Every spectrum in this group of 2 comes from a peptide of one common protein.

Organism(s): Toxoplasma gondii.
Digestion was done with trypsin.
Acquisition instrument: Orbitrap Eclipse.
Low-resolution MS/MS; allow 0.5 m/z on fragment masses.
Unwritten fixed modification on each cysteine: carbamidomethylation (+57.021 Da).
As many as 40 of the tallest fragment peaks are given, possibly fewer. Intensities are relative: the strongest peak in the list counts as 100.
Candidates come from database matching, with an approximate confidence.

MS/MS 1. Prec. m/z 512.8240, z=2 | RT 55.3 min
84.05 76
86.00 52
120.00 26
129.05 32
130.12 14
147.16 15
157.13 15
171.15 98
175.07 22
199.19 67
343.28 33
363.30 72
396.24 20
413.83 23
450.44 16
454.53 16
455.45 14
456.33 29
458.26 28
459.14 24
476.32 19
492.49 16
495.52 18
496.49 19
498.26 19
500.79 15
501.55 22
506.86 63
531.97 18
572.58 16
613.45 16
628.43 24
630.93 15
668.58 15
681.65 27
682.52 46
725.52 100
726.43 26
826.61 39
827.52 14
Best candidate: VVTPGLPTLK
Match confidence: 99%
Peak identities: 86.00 -> Imm-L/I | 129.05 -> y_1-H2O | 147.16 -> y_1 | 171.15 -> a_2 | 199.19 -> b_2 | 343.28 -> y_3-H2O | 363.30 -> y_7(2+) | 413.83 -> y_8(2+) | 458.26 -> y_4 | 628.43 -> y_6 | 725.52 -> y_7 | 726.43 -> y_7 M+1 | 826.61 -> y_8 | 827.52 -> y_8 M+1

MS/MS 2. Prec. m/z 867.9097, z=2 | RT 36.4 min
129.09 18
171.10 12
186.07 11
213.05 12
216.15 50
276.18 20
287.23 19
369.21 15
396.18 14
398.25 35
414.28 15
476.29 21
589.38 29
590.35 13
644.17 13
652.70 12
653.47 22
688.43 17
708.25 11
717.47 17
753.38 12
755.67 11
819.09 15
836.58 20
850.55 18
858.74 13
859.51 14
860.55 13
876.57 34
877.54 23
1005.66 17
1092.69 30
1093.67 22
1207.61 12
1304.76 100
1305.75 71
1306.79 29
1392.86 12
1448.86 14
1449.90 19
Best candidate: TNAGSPDSESTVLAETR
Match confidence: 99%
Peak identities: 216.15 -> b_2 | 276.18 -> y_2 | 287.23 -> b_3 | 414.28 -> b_5-NH3 | 476.29 -> y_4 | 589.38 -> y_5 | 590.35 -> y_5 M+1 | 688.43 -> y_6 | 876.57 -> y_8 | 877.54 -> y_8 M+1 | 1005.66 -> y_9 | 1092.69 -> y_10 | 1093.67 -> y_10 M+1 | 1207.61 -> y_11 | 1304.76 -> y_12 | 1305.75 -> y_12 M+1 | 1448.86 -> y_14

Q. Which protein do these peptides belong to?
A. Hydrolase, NUDIX family protein (TGME49_227450, S8GFM7).